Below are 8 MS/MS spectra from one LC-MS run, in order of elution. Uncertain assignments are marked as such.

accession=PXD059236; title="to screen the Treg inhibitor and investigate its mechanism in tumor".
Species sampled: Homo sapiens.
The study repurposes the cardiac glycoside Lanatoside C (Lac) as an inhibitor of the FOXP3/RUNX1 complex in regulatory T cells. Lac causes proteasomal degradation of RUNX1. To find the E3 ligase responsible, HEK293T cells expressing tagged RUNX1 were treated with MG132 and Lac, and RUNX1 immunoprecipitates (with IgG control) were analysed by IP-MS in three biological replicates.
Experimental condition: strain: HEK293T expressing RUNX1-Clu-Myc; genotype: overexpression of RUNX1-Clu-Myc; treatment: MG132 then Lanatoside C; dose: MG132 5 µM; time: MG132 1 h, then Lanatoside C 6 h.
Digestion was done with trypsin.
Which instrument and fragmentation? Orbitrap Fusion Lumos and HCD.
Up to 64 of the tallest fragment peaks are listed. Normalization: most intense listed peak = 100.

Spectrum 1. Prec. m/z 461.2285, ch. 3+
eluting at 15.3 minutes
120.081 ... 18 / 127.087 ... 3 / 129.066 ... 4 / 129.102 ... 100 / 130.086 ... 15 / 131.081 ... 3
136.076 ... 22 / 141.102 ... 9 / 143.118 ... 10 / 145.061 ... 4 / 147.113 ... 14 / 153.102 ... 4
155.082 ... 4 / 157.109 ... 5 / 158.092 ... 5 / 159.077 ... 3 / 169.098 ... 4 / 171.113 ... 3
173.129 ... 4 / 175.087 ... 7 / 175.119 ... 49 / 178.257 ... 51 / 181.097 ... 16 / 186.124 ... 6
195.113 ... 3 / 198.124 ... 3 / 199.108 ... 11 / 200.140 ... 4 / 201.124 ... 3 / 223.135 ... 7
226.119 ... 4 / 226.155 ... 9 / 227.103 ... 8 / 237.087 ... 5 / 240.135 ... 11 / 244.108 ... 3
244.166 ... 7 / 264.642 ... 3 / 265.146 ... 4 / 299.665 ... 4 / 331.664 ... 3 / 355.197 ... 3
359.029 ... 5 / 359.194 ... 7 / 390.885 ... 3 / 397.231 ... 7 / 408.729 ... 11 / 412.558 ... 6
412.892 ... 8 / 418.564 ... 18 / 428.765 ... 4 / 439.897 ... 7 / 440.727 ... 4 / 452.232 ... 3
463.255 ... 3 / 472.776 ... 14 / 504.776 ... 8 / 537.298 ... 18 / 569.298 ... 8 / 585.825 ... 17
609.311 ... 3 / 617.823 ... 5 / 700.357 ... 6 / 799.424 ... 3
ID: M(ox)PEKVTW(diox)MRR
Conf.: long shot, 25%
Runners-up: M(ox)PEKVTWM(diox)RR [long shot, 10%]
Positional isomers that this scan does not fully resolve.
Precursor neutral mass: 1380.664 Da
Annotated peaks for the leading candidate:
157.11: y1-H2O
158.09: y1-NH3
175.12: y1
181.10: b2-CH4SO
439.90: precursor-CH4SO 3+
440.73: y6 2+
504.78: y7 2+
569.30: y8 2+
609.31: y9-NH3 2+
617.82: y9 2+

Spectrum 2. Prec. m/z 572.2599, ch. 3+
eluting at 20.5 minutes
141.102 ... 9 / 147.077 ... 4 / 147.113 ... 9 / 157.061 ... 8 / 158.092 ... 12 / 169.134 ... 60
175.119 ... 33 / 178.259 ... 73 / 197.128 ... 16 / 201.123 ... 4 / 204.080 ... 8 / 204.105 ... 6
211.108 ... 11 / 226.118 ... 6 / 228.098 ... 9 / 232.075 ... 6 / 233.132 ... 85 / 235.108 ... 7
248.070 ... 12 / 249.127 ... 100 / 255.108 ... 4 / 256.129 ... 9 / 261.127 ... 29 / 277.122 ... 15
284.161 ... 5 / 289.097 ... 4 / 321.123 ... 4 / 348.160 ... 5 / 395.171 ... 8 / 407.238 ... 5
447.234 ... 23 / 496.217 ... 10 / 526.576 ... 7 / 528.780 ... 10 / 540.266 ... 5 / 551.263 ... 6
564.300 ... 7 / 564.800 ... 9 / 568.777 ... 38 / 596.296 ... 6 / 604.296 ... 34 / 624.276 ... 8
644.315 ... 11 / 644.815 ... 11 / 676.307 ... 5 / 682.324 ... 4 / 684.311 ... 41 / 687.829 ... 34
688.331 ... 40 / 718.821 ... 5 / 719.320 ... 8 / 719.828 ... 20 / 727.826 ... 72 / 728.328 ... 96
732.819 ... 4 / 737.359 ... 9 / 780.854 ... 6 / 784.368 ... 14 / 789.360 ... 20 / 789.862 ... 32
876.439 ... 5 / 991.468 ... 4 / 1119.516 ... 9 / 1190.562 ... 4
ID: M(ox)LSC(cam)AGADRLQTGM(diox)R
Conf.: very likely, 90%
Mods: oxidation on M1, carbamidomethylation on C4 and dioxidation on M14; Error: -1.0 ppm; Backbone bonds with an ion: 12 of 14; Precursor neutral mass: 1713.758 Da
Annotated peaks:
158.09: y1-NH3
175.12: y1
197.13: b2-CH4SO
233.13: a2
261.13: b2
284.16: b3-CH4SO
289.10: internal-C(cam)AG
321.12: y2-NH3
348.16: b3
395.17: y3
447.23: y7 2+
496.22: y4
540.27: y9 2+
568.78: y10 2+
604.30: y11 2+
624.28: y5
684.31: y12 2+
718.82: y13-H2O 2+
719.32: y13-NH3 2+
727.83: y13 2+
728.33: y13 2+ M+1
737.36: y6
784.37: y14 2+
876.44: y7-NH3
991.47: y8-NH3
1119.52: y10-NH3
1190.56: y11-NH3

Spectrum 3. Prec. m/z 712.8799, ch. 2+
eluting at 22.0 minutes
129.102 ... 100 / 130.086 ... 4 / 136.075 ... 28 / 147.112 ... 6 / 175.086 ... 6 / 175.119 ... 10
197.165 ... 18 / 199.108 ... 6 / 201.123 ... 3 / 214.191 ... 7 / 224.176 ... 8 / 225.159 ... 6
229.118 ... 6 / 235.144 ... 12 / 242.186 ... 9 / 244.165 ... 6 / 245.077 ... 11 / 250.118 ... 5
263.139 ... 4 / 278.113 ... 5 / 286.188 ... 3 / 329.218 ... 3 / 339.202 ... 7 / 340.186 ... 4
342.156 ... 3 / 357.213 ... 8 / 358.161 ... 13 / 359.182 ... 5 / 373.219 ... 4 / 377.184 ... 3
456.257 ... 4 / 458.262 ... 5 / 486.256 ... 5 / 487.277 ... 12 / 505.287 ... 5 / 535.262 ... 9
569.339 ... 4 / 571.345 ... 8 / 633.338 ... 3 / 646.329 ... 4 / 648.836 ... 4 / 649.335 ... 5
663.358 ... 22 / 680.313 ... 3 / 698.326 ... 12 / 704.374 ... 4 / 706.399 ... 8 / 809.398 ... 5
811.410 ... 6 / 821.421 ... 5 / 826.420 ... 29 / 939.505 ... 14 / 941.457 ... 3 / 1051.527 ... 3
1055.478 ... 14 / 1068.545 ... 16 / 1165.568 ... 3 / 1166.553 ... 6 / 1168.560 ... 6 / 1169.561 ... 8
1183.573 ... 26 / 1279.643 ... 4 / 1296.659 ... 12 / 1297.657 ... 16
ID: KLDELYGTW(ox)RK
Conf.: likely, 75%
Precursor neutral mass: 1423.745 Da
Annotated peaks:
129.10: y1-H2O
130.09: y1-NH3
136.08: imm Y
147.11: y1
201.12: internal-LD-CO
214.19: a2
224.18: b2-H2O
225.16: b2-NH3
229.12: internal-LD
242.19: b2
245.08: internal-DE
286.19: y2-NH3
329.22: a3
339.20: b3-H2O
340.19: b3-NH3
357.21: b3
358.16: internal-LDE
359.18: internal-W(ox)R
458.26: a4
486.26: b4
487.28: y3-H2O
505.29: y3
646.33: y5-NH3
648.84: y10 2+
649.34: y10 2+ M+1
663.36: y5
704.37: precursor-NH3 2+
809.40: y6-NH3
826.42: y6
939.51: y7
1051.53: y8-NH3
1068.55: y8
1165.57: y9-H2O
1166.55: y9-NH3
1183.57: y9
1296.66: y10
1297.66: y10 M+1

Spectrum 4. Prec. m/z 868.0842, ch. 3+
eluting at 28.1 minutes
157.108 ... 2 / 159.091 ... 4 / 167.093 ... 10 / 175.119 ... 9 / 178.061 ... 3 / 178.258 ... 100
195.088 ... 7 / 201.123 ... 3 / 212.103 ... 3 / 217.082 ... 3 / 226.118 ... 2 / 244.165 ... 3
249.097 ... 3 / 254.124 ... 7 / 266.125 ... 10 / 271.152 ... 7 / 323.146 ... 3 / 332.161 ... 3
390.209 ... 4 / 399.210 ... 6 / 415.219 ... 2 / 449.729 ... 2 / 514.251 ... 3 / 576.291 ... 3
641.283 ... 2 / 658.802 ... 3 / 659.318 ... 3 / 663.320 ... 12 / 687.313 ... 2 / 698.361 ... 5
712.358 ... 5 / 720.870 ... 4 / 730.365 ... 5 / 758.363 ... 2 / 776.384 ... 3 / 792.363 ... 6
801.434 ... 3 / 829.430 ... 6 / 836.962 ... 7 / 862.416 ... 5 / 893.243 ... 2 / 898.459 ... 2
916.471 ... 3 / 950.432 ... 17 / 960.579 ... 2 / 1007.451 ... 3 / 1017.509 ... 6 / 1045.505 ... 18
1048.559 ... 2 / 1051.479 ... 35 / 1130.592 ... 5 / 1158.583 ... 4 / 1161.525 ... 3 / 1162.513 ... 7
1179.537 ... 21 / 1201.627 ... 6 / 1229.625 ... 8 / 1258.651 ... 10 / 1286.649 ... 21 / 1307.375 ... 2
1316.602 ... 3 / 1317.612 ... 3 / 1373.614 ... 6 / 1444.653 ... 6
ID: NRQPYAVSELAGHQTSAESWGTGR
Conf.: near certain, 99%
Mods: none; Error: -0.5 ppm; Backbone bonds with an ion: 17 of 23; Protein: Large ribosomal subunit protein uL4 (RPL4, P36578); Precursor neutral mass: 2601.231 Da; Peptide ends: one end was not made by the enzyme
Annotated peaks:
157.11: y1-H2O
159.09: imm W
167.09: internal-GH-CO
175.12: y1
195.09: internal-GH
217.08: internal-SE
226.12: internal-QP
254.12: b2-NH3
266.13: internal-HQ
271.15: b2
323.15: internal-GHQ
332.16: y6 2+
390.21: y4
399.21: b3
415.22: b7 2+
449.73: b8-H2O 2+
514.25: b9-H2O 2+
576.29: y5
658.80: y12 2+
663.32: y6
687.31: y13 2+
712.36: b13 2+
730.37: b6
776.38: b14 2+
792.36: y7
801.43: a7
829.43: b7
862.42: precursor-NH3 3+
898.46: b8-H2O
916.47: b8
950.43: y9
1017.51: a9
1045.51: b9
1051.48: y10
1130.59: a10
1158.58: b10
1161.53: y11-H2O
1162.51: y11-NH3
1179.54: y11
1201.63: a11
1229.63: b11
1258.65: a12
1286.65: b12
1316.60: y12
1317.61: y12 M+1
1373.61: y13
1444.65: y14

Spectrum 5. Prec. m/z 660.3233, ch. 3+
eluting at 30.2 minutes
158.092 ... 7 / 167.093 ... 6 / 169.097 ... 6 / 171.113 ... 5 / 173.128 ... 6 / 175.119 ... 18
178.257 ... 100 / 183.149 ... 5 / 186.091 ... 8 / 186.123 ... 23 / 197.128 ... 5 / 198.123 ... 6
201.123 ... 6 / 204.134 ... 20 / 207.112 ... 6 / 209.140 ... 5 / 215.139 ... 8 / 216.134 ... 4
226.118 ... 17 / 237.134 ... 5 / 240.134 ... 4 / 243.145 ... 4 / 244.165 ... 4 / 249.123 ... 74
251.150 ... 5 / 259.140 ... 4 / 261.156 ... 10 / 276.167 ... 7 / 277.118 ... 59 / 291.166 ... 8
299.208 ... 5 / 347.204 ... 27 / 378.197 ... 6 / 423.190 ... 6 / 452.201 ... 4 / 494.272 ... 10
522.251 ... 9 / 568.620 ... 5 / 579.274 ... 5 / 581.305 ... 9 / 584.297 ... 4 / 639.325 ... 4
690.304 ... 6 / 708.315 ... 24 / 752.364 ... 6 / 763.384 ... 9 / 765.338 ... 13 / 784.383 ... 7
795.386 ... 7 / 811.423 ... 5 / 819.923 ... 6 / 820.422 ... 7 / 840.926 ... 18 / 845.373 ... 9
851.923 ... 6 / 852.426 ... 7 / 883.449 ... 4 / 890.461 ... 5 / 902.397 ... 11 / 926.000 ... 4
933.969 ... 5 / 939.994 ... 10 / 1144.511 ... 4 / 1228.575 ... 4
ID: FELGKLM(ox)ELHGEGSSSGK(cam)
Conf.: toss-up, 50%
Runners-up: FELGK(cam)LM(ox)ELHGEGSSSGK [long shot, 10%]; FELGKLM(ox)E(cam)LHGEGSSSGK [long shot, 5%]; FELGKLM(ox)ELHGE(cam)GSSSGK [long shot, 5%]
Positional isomers that this scan does not fully resolve.
Precursor neutral mass: 1977.948 Da
Annotated peaks for the leading candidate:
186.12: y1-H2O
204.13: y1
243.15: y2-H2O
249.12: a2
261.16: y2
277.12: b2
299.21: internal-LGK
522.25: y5
579.27: y6
690.30: y7-H2O
708.32: y7
763.38: y15-CH4SO 2+
765.34: y8
795.39: y15 2+
819.92: y16-CH4SO 2+
820.42: y16-CH4SO 2+ M+1
851.92: y16 2+
852.43: y16 2+ M+1
902.40: y9

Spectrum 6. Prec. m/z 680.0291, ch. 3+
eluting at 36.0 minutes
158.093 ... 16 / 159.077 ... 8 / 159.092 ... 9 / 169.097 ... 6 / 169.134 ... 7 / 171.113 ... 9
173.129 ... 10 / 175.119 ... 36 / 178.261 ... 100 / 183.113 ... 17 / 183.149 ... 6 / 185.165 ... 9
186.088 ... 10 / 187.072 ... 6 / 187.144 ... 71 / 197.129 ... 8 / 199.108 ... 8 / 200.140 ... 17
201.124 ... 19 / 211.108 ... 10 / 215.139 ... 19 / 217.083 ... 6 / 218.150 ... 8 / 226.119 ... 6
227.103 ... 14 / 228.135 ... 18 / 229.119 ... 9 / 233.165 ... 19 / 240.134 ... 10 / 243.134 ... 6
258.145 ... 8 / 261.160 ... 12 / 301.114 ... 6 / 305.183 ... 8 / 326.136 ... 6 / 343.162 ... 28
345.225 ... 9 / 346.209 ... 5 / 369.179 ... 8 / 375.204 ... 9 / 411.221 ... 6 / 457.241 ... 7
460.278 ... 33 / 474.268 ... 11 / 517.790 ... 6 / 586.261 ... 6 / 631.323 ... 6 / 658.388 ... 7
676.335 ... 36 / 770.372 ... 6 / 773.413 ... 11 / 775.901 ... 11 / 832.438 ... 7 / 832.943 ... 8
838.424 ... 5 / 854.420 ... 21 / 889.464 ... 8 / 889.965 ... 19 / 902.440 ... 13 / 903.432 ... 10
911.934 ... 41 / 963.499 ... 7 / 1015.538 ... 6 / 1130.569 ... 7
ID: LFNLSK(cam)EDDVRQYVVR
Conf.: long shot, 15%
Runners-up: LFNLSKED(cam)DVRQYVVR [long shot, 15%]
Positional isomers that this scan does not fully resolve.
Precursor neutral mass: 2037.065 Da
Annotated peaks for the leading candidate:
158.09: y1-NH3
175.12: y1
233.17: a2
261.16: b2
375.20: b3
460.28: y7 2+
517.79: y8 2+
775.90: y12 2+
832.44: y13 2+
832.94: y13 2+ M+1

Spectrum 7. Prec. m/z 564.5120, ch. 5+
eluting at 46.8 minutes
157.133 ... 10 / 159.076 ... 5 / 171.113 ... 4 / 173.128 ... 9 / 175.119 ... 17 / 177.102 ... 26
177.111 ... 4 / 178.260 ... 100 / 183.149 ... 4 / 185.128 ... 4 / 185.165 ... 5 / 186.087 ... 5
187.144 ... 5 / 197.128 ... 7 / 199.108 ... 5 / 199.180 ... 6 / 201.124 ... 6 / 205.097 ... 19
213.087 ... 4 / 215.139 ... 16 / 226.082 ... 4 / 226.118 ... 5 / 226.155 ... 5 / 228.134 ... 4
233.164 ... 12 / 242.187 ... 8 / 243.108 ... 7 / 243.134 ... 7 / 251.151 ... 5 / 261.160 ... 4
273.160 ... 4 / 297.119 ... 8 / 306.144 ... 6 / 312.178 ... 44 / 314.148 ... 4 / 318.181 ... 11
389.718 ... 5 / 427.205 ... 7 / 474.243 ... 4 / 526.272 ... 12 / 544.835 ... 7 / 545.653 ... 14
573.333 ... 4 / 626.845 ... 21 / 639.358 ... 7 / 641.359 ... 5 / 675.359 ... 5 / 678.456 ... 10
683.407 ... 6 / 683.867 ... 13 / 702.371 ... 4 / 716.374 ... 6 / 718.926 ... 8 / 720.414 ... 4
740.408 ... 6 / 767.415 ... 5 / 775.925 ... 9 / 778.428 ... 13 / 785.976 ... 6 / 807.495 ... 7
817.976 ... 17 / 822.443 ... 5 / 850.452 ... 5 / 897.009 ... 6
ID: ELIKVLEEANQAINPKLM(ox)QLVDHR selected as M+1
Conf.: very likely, 90%
Mods: oxidation on M18; Backbone bonds with an ion: 11 of 23; Protein: Probable ATP-dependent RNA helicase DDX17 (DDX17, Q92841); Precursor neutral mass: 2817.524 Da (M+1 peak)
Annotated peaks:
175.12: y1
215.14: a2
243.13: b2
312.18: y2
314.15: internal-ANQ
427.21: y3
526.27: y4
626.85: y10 2+
639.36: y5
675.36: y11-NH3 2+
678.46: b6-H2O
683.87: y11 2+
740.41: y12 2+
767.42: y6
775.93: y13 2+
807.50: b7-H2O
850.45: y7-CH4SO

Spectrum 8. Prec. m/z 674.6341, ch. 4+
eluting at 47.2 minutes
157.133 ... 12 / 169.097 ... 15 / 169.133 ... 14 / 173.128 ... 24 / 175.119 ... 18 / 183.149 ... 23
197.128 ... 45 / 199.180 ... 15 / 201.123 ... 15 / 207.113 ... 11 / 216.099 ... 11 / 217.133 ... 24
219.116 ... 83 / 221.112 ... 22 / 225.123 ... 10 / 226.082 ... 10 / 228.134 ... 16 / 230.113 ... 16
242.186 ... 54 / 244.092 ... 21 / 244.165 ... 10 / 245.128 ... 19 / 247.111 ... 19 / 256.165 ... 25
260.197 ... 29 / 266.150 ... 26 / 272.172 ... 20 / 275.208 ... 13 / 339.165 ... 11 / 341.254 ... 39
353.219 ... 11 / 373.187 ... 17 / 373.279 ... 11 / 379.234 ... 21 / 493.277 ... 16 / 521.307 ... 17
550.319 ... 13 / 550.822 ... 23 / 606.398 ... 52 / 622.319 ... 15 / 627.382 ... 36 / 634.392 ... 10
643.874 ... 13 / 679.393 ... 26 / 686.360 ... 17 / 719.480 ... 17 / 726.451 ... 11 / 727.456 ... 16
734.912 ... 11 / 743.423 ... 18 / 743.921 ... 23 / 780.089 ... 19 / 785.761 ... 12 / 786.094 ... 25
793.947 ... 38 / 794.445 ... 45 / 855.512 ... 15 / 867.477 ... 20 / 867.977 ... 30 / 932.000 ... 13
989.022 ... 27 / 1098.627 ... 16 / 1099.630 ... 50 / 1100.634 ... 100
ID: LKVPPAINQ(deam)FTQALDRQTATQLLK
Conf.: likely, 75%
Runners-up: LKVPPAIN(deam)QFTQALDRQTATQLLK [long shot, 15%]; LKVPPAINQFTQ(deam)ALDRQTATQLLK [long shot, 5%]
Positional isomers that this scan does not fully resolve.
Protein: Large ribosomal subunit protein eL8 (RPL7A, P62424); Precursor neutral mass: 2694.507 Da
Annotated peaks for the leading candidate:
242.19: b2
260.20: y2
266.15: internal-PPA
341.25: b3
373.28: y3
379.23: internal-PPAI
493.28: internal-PPAIN
521.31: y9-NH3 2+
606.40: b6
622.32: internal-PPAINQ(deam)
643.87: y11 2+
679.39: y12 2+
719.48: b7
734.91: y13-NH3 2+
743.42: y13 2+
743.92: y13 2+ M+1
785.76: y21 3+
786.09: y21 3+ M+1
793.95: y14 2+
794.45: y14 2+ M+1
867.48: y15 2+
867.98: y15 2+ M+1
932.00: y16 2+
989.02: y17 2+